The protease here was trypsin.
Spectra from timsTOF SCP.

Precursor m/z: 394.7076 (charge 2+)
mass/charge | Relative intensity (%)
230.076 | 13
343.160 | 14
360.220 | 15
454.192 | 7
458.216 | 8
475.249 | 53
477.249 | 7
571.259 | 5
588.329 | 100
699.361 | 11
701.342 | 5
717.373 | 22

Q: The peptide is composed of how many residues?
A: The peptide has 7 residues.

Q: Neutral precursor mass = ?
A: That works out to 787.401 Da: (m/z − 1.00728) × 2.

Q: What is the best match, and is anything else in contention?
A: AEIDNVK - confident

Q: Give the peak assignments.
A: int. DN (230.076), int. IDN (343.160), y(3) (360.220), y(4)-NH3 (458.216), y(4) (475.249), y(5) (588.329), y(6)-H2O (699.361), y(6) (717.373)